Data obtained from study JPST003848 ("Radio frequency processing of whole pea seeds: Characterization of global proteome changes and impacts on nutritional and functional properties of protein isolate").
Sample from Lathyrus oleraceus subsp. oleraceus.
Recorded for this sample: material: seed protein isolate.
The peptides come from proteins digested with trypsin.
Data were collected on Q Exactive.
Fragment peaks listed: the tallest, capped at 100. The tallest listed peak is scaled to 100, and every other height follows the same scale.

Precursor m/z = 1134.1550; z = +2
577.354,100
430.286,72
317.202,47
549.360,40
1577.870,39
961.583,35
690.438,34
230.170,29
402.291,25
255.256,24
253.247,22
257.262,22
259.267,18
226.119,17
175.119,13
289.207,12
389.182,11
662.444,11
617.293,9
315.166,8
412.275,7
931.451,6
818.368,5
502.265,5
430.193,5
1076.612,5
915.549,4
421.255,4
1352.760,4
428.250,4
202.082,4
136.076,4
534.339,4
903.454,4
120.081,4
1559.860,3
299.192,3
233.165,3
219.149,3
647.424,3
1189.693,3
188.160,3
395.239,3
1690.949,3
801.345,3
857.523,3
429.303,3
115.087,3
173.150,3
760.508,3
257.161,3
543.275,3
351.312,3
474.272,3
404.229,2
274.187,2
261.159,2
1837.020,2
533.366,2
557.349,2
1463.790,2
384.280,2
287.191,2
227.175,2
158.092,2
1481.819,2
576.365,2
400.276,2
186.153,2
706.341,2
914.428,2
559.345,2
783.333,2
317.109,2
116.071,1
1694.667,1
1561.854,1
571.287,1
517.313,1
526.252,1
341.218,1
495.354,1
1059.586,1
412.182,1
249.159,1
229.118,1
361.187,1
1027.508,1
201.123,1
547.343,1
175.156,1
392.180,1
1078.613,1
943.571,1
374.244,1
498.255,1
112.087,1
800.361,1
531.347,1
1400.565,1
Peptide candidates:
  (+229.16)-SLFIPQYLDSNLIIFVR (99%)
Theoretical neutral mass: 2266.2928 Da; Bonds covered: 14 of 16; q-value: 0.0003; Species: Pisum sativum; Neutral mass: 2266.295 Da; Residues the ladder does not order: P5-Q6, S10-N11
Fragment matches: 577.354 -> b3, 430.286 -> b2, 317.202 -> b1, 549.360 -> a3, 1577.870 -> y13, 961.583 -> y8, 690.438 -> b4, 230.170 -> whole tag, 402.291 -> a2, 226.119 -> internal PQ, 175.119 -> y1, 289.207 -> a1, 389.182 -> internal PQY, 662.444 -> a4, 617.293 -> internal PQYLD, 315.166 -> internal SNL, 412.275 -> b2-H2O, 502.265 -> internal IPQY, 430.193 -> internal LDSN, 1076.612 -> y9, 915.549 -> b6, 421.255 -> y3, 1352.760 -> y11, 428.250 -> internal SNLI, 202.082 -> internal SN, 136.076 -> imm(Y), 534.339 -> y4, 120.081 -> imm(F), 1559.860 -> y13-H2O, 233.165 -> internal LF-CO, 647.424 -> y5, 1189.693 -> y10, 1690.949 -> y14, 857.523 -> y7-NH3, 760.508 -> y6, 257.161 -> y2-NH3, 404.229 -> y3-NH3, 274.187 -> y2, 261.159 -> internal LF, 1463.790 -> y12-NH3, 227.175 -> internal LI, 158.092 -> y1-NH3, 559.345 -> b3-H2O, 317.109 -> internal DSN, 517.313 -> y4-NH3, 341.218 -> internal NLI, 1059.586 -> y9-NH3, 229.118 -> internal LD, 201.123 -> internal LD-CO, 392.180 -> internal YLD, 1078.613 -> b7, 943.571 -> y8-H2O, 374.244 -> internal LFI, 112.087 -> imm(R-NH3)